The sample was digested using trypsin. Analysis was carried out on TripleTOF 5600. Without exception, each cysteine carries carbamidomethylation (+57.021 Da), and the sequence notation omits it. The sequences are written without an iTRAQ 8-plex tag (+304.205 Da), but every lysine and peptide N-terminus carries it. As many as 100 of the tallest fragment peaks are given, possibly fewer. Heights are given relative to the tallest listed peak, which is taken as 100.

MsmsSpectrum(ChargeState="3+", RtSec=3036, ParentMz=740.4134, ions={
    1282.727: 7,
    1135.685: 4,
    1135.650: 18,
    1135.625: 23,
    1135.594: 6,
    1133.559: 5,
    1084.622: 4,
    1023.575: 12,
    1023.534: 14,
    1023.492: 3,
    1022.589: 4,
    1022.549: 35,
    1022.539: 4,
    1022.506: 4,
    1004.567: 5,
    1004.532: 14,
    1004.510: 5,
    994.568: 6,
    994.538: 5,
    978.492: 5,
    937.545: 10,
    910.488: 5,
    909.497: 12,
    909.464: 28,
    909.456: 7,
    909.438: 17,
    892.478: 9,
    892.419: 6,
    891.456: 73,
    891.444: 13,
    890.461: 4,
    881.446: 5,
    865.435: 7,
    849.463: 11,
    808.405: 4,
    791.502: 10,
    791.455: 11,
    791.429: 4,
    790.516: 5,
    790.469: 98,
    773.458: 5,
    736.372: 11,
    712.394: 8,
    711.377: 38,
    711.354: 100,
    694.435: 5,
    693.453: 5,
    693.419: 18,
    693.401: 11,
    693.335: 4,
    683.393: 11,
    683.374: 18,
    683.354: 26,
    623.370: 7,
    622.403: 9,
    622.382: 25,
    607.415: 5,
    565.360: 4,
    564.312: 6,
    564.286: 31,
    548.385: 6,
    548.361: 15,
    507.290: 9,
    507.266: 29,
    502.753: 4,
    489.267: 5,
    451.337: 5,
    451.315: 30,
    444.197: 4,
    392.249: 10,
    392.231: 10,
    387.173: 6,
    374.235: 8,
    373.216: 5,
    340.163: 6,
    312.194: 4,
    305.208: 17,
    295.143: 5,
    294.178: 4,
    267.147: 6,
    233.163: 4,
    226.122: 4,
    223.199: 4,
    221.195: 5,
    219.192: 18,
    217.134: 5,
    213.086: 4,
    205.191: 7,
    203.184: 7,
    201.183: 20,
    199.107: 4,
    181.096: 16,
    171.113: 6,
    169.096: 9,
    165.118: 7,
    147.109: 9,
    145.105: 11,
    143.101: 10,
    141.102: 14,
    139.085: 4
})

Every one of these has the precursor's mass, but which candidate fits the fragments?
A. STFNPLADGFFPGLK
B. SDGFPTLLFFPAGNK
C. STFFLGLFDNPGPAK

B, which is SDGFPTLLFFPAGNK.

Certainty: 0.99
Peak labels: 711.35 (b4); 790.47 (y5); 891.46 (b6-H2O); 1022.55 (b7); 564.29 (b3); 451.32 (y1); 507.27 (b2); 909.46 (b6); 622.38 (y3); 1135.63 (b8); 693.42 (y4); 181.10 (internal PT-H2O); 141.10 (internal PA-CO); 1004.53 (b7-H2O); 392.25 (b1); 937.55 (y6); 169.10 (internal PA); 340.16 (internal PAGN); 267.15 (internal FF-CO); 171.11 (internal PT-CO); 489.27 (b2-H2O); 773.46 (y5-NH3); 295.14 (internal FF); 565.36 (y2); 199.11 (internal PT); 1084.62 (y7); 312.19 (internal PTL); 808.41 (b5); 294.18 (internal PTL-H2O)